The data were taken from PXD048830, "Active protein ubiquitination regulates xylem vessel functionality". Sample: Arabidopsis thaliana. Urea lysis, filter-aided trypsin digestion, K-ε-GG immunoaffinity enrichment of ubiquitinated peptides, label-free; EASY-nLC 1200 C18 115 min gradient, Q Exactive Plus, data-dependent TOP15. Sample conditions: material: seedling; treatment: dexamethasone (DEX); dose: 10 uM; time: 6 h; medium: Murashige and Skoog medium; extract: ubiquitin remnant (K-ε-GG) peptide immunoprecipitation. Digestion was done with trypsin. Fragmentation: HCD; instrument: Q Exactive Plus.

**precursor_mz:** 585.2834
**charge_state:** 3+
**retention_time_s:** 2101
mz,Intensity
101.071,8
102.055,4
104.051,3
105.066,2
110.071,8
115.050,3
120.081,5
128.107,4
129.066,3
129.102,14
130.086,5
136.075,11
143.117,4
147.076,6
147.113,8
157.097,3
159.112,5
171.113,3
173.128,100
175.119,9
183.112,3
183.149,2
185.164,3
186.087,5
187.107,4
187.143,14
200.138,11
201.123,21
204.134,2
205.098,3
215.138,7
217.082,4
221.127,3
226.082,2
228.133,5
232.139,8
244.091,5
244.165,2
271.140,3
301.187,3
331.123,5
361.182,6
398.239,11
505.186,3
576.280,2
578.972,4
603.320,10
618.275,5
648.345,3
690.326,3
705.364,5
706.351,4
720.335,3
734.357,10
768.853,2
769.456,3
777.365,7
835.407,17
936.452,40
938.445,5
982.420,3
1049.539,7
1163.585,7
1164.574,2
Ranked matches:
#1 SISSSENITTMK[+114.0429]EGR, probability 0.99
Chemical formula: C69H120N22O29S | Explained intensity: 64% | Cleavages seen: 11 of 14 | Precursor neutral mass: 1752.828 Da
Identified fragments: 102.06 is imm E, 104.05 is imm M, 173.13 is a2, 175.12 is y1, 183.11 is b2-H2O, 187.14 is IT-CO internal, 200.14 is NI-CO internal, 201.12 is b2, 215.14 is IT internal, 217.08 is SE internal, 226.08 is EN-H2O internal, 228.13 is NI internal, 232.14 is y2, 244.09 is EN internal, 331.12 is SEN internal, 361.18 is y3, 576.28 is TTMK[+114.0429] internal, 603.32 is y4, 690.33 is y11++, 734.36 is y5, 768.85 is y13-NH3++, 777.37 is y13++, 835.41 is y6, 936.45 is y7, 1049.54 is y8, 1163.59 is y9